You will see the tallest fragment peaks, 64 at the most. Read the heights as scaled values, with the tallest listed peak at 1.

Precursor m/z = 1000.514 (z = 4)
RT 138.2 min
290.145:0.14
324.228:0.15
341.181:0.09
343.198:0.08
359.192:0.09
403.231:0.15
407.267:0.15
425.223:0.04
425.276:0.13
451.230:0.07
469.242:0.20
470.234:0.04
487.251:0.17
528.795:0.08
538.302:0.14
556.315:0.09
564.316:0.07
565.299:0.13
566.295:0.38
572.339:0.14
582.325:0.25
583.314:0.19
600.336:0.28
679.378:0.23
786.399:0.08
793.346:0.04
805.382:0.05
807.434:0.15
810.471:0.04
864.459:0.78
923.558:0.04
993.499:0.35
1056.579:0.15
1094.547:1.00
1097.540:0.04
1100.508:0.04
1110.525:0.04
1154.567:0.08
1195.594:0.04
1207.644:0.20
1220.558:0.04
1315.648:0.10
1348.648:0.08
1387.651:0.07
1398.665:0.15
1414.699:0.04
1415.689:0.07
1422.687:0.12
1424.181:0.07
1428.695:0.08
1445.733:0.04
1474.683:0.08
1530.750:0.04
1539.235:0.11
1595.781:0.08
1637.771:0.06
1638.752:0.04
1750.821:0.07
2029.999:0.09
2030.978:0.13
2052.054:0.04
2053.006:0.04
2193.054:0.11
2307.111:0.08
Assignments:
290.145: y(2) +DR
403.231: y(3) +I
566.295: y(4) +Y
679.378: y(5) +I
807.434: y(6) +Q
864.459: y(7) +G
993.499: y(8) +E
1094.547: y(9) +T
1207.644: y(10) +I
1422.687: y(25)^2+
359.192: b(4)
487.251: b(5) +Q
600.336: b(6) +I
810.471: b(8) +PI
923.558: b(9) +L
341.181: b(4)-H2O
469.242: b(5)-H2O
582.325: b(6)-H2O
583.314: b(6)-NH3
572.339: a(6)
324.228: internal IPI
343.198: internal ITQ
425.276: internal PILT
556.315: internal PILTM
Suggested sequence: GSITQIPILTMPNDDITHPTPDLTGYITEGQIYIDR
Probability: 90%
Molecular formula: C177H280N44O59S | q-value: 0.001 | Residues whose order the peaks leave open: G1-T4, P7-I8, T10-M11, P12-Y26, D35-R36

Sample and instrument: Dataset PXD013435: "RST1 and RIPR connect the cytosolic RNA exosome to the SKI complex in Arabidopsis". Source species: Arabidopsis thaliana. Recorded for this sample: strain: Col-0; material: flower buds. Protein digestion was performed with trypsin. MS used: Q Exactive.